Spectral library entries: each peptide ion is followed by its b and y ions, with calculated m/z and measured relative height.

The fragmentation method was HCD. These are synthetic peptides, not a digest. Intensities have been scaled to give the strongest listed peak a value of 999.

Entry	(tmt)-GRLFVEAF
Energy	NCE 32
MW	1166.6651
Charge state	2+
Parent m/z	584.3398
166.086/310 [y1+]
237.123/200 [y2+]
352.226/80 [b4++]
366.166/20 [y3+]
401.760/110 [b5++]
443.293/30 [b2+]
466.282/999 [b6++]
501.800/529 [b7++]
556.377/20 [b3+]
703.445/20 [b4+]
802.514/30 [b5+]
931.556/90 [b6+]
1002.593/40 [b7+]

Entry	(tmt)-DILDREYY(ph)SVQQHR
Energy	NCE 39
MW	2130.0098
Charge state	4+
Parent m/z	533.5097
156.593/50 [y2++]
175.119/480 [y1+]
284.651/30 [y4++]
312.178/270 [y2+]
334.185/10 [y5++]
345.197/150 [b1+]
421.750/100 [b5++]
440.236/430 [y3+]
458.281/180 [b2+]
486.272/300 [b6++]
499.216/10 [y7++]
567.803/999 [b7++]
568.295/959 [y4+]
571.365/50 [b3+]
667.363/40 [y5+]
686.392/130 [b4+]
689.318/509 [b8++]
723.320/20 [y10++]
732.834/529 [b9++]
754.395/40 [y6+]
780.833/10 [y11++]
782.368/70 [b10++]
837.375/20 [y12++]
846.398/40 [b11++]
893.917/10 [y13++]

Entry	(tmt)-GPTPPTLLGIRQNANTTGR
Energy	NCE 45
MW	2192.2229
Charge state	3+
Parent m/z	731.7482
175.119/500 [y1+]
232.140/120 [y2+]
287.192/440 [b1+]
310.162/30 [y6++]
333.188/90 [y3+]
384.244/70 [b2+]
434.236/70 [y4+]
485.292/999 [b3+]
509.263/20 [y9++]
548.279/70 [y5+]
594.316/20 [y11++]
619.316/120 [y6+]
650.858/30 [y12++]
666.914/20 [b11++]
679.398/40 [b5+]
707.400/20 [y13++]
733.359/110 [y7+]
757.924/20 [y14++]
780.445/260 [b6+]
787.964/30 [b13++]
806.450/40 [y15++]
854.976/90 [y16++]
861.417/160 [y8+]
880.504/20 [b15++]
893.529/130 [b7+]
954.026/20 [y18++]
1063.635/70 [b9+]

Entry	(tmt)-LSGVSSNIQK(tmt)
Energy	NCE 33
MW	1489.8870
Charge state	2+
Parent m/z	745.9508
343.254/711 [b1+]
376.276/672 [y1+]
430.286/327 [b2+]
487.308/403 [b3+]
504.334/500 [y2+]
586.376/538 [b4+]
617.418/173 [y3+]
673.408/192 [b5+]
731.461/211 [y4+]
760.440/135 [b6+]
818.493/250 [y5+]
874.483/442 [b7+]
905.525/577 [y6+]
987.567/423 [b8+]
1004.594/135 [y7+]
1061.615/346 [y8+]
1115.626/403 [b9+]
1148.647/999 [y9+]

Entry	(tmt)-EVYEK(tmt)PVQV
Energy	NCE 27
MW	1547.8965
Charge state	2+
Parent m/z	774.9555
246.145/60 [y2+]
359.213/290 [b1+]
442.266/190 [y4+]
458.281/230 [b2+]
554.326/450 [b5++]
602.853/60 [b6++]
621.345/90 [b3+]
652.387/619 [b7++]
716.416/999 [b8++]
750.387/190 [b4+]
799.524/220 [y5+]
928.567/80 [y6+]
1091.630/130 [y7+]
1107.645/120 [b5+]
1190.698/100 [y8+]
1303.766/20 [b7+]

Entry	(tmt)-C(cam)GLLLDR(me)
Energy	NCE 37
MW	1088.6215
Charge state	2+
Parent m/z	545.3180
189.135/999 [y1+]
304.162/30 [y2+]
390.201/120 [b1+]
417.246/20 [y3+]
447.222/100 [b2+]
530.330/40 [y4+]
560.306/320 [b3+]
643.414/20 [y5+]
673.390/330 [b4+]
700.435/130 [y6+]
786.474/110 [b5+]
901.501/350 [b6+]

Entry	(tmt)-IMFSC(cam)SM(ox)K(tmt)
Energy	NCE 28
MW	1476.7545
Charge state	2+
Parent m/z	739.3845
343.254/999 [b1+]
376.276/230 [y1+]
474.295/559 [b2+]
523.311/60 [y2+]
610.343/100 [y3+]
621.363/410 [b3+]
708.395/400 [b4+]
770.374/130 [y4+]
857.406/200 [y5+]
868.426/130 [b5+]
955.458/110 [b6+]
1004.474/180 [y6+]
1102.493/50 [b7+]
1135.515/280 [y7+]

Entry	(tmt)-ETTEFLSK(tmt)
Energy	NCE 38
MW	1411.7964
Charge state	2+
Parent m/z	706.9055
359.213/839 [b1+]
376.276/559 [y1+]
460.260/390 [b2+]
463.308/869 [y2+]
561.308/300 [b3+]
576.392/500 [y3+]
690.351/999 [b4+]
723.460/569 [y4+]
837.419/769 [b5+]
852.503/240 [y5+]
950.503/460 [b6+]
953.551/280 [y6+]
1037.535/230 [b7+]
1054.598/450 [y7+]

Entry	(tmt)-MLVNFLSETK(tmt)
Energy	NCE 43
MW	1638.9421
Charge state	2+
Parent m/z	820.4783
361.211/999 [b1+]
376.276/260 [y1+]
474.295/729 [b2+]
477.323/290 [y2+]
573.363/320 [b3+]
606.366/100 [y3+]
687.406/380 [b4+]
693.398/220 [y4+]
834.474/180 [b5+]
947.559/70 [b6+]
953.551/50 [y6+]
1034.591/40 [b7+]
1067.593/80 [y7+]
1163.633/20 [b8+]
1166.662/30 [y8+]
1279.746/20 [y9+]

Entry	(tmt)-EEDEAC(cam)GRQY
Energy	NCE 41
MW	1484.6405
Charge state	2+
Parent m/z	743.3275
310.140/100 [y2+]
359.213/310 [b1+]
488.255/170 [b2+]
523.262/100 [y4+]
588.761/210 [b8++]
603.282/999 [b3+]
652.791/70 [b9++]
683.293/100 [y5+]
732.325/869 [b4+]
754.330/350 [y6+]
803.362/589 [b5+]
883.373/599 [y7+]
963.393/210 [b6+]
998.400/190 [y8+]
1020.414/210 [b7+]
1127.442/240 [y9+]

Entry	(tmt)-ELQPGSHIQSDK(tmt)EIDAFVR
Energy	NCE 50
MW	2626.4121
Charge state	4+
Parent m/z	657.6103
175.119/430 [y1+]
274.187/50 [y2+]
359.213/999 [b1+]
421.256/40 [y3+]
472.297/699 [b2+]
489.764/20 [b7++]
492.293/490 [y4+]
600.355/829 [b3+]
603.856/30 [y8++]
607.320/40 [y5+]
661.369/30 [y9++]
697.408/40 [b4+]
720.404/50 [y6+]
754.430/150 [b5+]
825.457/20 [y12++]
841.462/110 [b6+]
849.446/20 [y7+]

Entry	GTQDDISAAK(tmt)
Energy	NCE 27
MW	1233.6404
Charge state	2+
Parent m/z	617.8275
159.076/20 [b2+]
287.135/20 [b3+]
376.276/200 [y1+]
402.162/50 [b4+]
447.313/360 [y2+]
517.189/110 [b5+]
518.350/290 [y3+]
538.793/50 [y8++]
605.382/999 [y4+]
630.273/160 [b6+]
717.305/30 [b7+]
718.466/160 [y5+]
788.342/30 [b8+]
833.493/100 [y6+]
859.379/10 [b9+]
948.520/130 [y7+]